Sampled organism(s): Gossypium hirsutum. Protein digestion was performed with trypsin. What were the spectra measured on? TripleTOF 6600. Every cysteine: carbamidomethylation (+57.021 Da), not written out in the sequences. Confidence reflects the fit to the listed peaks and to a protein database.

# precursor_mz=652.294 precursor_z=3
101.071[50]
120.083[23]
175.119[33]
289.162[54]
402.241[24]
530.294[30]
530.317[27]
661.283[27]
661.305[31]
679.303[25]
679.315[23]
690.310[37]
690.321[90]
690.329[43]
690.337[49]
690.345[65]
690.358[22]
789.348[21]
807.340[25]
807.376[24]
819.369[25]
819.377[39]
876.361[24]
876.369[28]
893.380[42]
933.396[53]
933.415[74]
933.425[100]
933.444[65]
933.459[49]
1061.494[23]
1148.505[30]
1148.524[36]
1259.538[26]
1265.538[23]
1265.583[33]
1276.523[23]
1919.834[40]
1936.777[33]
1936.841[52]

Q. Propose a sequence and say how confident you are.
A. QTFSSQQSQNECQINR
Match confidence: 99%

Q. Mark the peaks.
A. 101.071 = a1, 120.083 = imm F, 175.119 = y1, 289.162 = y2, 402.241 = y3, 530.294 = y4, 661.305 = b6-H2O, 679.303 = b6, 690.337 = y5, 789.348 = b7-H2O, 807.376 = b7, 819.377 = y6, 876.369 = b8-H2O, 933.425 = y7, 1061.494 = y8, 1148.505 = y9, 1259.538 = y10-NH3, 1265.538 = b11

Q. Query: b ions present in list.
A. b6, b7 and b11.

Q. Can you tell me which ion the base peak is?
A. The peak at m/z 933.425 is assigned to y7, which represents the last 7 residues (NECQINR), charge 1+.